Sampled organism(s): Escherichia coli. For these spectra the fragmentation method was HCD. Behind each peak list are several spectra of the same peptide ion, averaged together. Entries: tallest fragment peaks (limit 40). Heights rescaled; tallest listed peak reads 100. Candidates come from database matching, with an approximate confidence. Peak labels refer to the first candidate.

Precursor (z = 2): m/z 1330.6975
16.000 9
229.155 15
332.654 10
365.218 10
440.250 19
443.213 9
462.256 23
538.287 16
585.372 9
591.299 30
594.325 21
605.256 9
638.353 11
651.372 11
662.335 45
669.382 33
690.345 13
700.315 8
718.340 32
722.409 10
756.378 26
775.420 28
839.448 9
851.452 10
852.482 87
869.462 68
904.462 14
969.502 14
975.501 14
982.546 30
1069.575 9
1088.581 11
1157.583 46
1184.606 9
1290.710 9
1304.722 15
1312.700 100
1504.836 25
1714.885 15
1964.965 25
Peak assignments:
  462.256 y4
  591.299 y5
  662.335 y6
  775.420 y7
  904.462 y8
  975.501 y9
  1088.581 y10
  443.213 int. EIAE
Ranked matches:
1) ATLDDSAKSAEIKELLAEIAELSDK [90%]
Elemental formula: C114H194N28O44
Theoretical neutral mass: 2659.3804 Da
Protein: Alkyl hydroperoxide reductase subunit F (ahpF, P35340)
Species: Escherichia coli